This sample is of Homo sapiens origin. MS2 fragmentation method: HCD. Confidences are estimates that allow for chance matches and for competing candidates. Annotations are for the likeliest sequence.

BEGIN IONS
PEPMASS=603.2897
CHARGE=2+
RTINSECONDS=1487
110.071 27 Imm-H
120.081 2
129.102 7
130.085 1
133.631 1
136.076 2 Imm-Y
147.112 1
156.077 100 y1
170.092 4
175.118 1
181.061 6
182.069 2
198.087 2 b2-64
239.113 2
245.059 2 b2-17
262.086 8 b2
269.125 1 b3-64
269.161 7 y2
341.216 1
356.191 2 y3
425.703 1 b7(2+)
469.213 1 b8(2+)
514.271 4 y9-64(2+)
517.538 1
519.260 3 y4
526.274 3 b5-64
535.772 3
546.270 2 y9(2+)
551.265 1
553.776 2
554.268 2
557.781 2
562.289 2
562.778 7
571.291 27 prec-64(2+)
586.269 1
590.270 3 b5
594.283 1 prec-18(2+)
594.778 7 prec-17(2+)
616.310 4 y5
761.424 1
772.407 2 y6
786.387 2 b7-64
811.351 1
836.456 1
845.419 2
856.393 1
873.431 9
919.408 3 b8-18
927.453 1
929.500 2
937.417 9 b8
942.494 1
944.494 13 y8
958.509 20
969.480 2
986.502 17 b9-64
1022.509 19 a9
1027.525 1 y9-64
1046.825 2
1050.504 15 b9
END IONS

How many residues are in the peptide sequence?
Peptide length = 10 residues.

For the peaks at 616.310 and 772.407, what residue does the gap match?
A gap of 156.097 fits arginine (R), residue mass 156.101.

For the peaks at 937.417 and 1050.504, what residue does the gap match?
A gap of 113.087 fits leucine or isoleucine (L/I), residue mass 113.084.

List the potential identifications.
1. NM[Oxidation]ATRPYSIH (prob. 99%)

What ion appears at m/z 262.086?
The peak at m/z 262.086 is assigned to b2, which represents the first 2 residues (NM), charge 1+.

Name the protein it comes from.
Ceruloplasmin (CP, P00450), residues 826 to 835.